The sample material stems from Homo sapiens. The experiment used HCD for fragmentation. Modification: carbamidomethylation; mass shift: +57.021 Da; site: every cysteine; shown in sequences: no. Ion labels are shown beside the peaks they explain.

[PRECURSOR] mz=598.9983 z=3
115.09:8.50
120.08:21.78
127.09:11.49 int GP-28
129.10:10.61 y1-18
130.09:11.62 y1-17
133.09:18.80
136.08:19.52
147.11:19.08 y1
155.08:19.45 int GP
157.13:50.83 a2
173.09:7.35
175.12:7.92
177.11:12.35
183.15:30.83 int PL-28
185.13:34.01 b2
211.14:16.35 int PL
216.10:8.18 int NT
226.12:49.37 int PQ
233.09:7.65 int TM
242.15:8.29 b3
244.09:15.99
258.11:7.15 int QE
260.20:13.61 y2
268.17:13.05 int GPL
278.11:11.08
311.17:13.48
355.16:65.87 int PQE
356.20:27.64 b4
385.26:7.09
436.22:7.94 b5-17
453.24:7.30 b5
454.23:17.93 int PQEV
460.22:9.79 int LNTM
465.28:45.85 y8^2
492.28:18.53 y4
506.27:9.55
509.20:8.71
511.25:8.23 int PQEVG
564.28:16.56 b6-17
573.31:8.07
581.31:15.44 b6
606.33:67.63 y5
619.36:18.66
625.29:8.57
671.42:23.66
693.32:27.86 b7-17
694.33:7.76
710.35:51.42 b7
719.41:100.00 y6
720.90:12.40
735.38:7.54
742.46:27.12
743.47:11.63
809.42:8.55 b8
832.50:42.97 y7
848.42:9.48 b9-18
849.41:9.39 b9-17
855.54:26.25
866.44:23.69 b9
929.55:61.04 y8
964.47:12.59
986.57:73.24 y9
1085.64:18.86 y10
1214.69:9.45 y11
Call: ALGNPQEVGPLLNTMIK - 99%
PTMs: none; Precursor mass error: +1.2 ppm; Cleavages seen: 14 of 16; Organism: Homo sapiens; Residues whose order the peaks leave open: A1-L2, T14-M15